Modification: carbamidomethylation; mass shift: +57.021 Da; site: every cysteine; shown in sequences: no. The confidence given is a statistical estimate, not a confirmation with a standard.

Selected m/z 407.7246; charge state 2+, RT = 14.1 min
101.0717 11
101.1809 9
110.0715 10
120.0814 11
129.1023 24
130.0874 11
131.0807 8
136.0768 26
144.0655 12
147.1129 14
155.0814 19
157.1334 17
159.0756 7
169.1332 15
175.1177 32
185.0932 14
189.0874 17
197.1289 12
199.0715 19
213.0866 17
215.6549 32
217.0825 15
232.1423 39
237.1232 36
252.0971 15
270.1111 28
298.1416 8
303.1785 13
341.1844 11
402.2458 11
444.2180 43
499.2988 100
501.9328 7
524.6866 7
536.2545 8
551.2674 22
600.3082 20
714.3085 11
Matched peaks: 175.1177: y1 | 303.1785: y3 | 402.2458: y4 | 499.2988: y5 | 217.0825: b2 | 199.0715: b2-18 | 298.1416: b3-18 | 189.0874: a2
Top hit: DTVPVGAR
Certainty: 99%
Modifications: none
Chemical formula: C34H59N11O12
Error: +0.2 ppm
Intensity explained: 29%
Precursor neutral mass: 813.435 Da
Residues the ladder does not order: D1-T2, G6-A7

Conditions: The sample was taken from Mycobacterium tuberculosis. The sample: material: cells; medium: Middlebrook 7H9 with OADC; extract: whole-cell lysate, in-gel trypsin digest. The digest was prepared with trypsin. Measurements were performed with Q Exactive as the instrument.